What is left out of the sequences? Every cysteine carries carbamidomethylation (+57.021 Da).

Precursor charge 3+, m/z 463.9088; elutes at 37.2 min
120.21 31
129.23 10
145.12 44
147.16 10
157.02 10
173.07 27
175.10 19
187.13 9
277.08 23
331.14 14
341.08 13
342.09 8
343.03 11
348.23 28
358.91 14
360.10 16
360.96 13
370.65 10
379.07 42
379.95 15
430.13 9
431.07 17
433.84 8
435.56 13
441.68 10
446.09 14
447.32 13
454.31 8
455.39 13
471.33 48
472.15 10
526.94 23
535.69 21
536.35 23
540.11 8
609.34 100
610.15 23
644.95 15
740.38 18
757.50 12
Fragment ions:
y1 +R: 175.10
y2 +R: 331.14
y6: 757.50
y6++: 379.07
y8++ +AL: 471.33
y9++ +E: 535.69
y10++ +F: 609.34
y11++ +A: 644.95
b2 +TA: 173.07
a2: 145.12
imm F: 120.21
Proposed peptide: TAFEALPEAERR
P(correct): 99%
Modified residues: none
Calculated mass: 1388.7048 Da
Matched intensity: 48%
Bond coverage: 7 of 11
Source protein: Trypsin-like peptidase domain-containing protein (KEC54_08130, A0AAX3WMR2)
Residues: 53-64
Organism: Methylorubrum extorquens
Order not shown by the fragments: A5-L6, P7-E10

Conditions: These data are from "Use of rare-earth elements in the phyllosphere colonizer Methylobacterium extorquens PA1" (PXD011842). Derived from Methylorubrum extorquens PA1. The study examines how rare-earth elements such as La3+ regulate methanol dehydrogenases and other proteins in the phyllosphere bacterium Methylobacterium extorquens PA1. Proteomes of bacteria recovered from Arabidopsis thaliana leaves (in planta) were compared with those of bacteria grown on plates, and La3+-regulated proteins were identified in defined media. The sample: strain: PA1; material: bacterial cells; setting: in planta (Arabidopsis thaliana phyllosphere). The protease used was trypsin. Which instrument and fragmentation? Orbitrap Fusion and HCD. Expect fragment mass errors of up to 0.5 m/z.